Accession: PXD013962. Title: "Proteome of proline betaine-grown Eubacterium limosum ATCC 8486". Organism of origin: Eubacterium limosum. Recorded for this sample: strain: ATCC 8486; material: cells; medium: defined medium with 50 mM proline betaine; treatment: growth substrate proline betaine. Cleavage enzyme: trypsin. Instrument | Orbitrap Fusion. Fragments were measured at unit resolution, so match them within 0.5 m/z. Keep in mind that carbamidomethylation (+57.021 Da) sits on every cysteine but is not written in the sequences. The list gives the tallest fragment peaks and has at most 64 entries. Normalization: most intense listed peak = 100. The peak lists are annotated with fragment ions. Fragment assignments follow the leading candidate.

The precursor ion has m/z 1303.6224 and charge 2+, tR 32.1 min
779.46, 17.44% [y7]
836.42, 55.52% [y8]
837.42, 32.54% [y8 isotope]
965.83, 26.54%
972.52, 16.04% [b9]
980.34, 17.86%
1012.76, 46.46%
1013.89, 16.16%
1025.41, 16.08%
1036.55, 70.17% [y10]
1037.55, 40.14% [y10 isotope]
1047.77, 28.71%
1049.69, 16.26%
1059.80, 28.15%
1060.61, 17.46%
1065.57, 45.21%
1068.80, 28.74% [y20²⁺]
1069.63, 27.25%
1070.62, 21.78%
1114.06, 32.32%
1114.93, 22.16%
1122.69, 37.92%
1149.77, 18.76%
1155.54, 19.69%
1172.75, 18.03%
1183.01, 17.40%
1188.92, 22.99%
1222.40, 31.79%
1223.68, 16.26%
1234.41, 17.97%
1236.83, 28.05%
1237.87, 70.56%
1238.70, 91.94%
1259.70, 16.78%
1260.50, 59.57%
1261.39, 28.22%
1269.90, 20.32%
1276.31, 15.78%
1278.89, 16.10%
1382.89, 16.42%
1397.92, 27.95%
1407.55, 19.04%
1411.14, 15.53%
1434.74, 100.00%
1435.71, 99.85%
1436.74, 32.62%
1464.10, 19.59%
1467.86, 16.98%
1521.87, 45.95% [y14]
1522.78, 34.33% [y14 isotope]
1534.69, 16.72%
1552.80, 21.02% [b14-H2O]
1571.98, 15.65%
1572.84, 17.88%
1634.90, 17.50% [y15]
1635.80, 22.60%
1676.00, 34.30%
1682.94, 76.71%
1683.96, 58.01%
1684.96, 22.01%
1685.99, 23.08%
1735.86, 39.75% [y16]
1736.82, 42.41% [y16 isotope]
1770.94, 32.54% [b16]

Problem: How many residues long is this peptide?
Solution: 24 residues in total.

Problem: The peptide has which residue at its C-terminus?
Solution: Lysine, i.e. K.

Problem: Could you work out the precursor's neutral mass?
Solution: Taking the proton mass 1.00728 off the m/z and then multiplying by 2 gives 2605.230 Da.

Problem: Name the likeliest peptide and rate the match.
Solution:
1. ELIDSPSETINEEIAEGDSTTDIK - 0.90

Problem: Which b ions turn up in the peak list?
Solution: b9 and b16.

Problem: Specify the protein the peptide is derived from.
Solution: MurR/RpiR family transcriptional regulator (B2M23_03395, A0AAC9QS02), residues 74 to 97.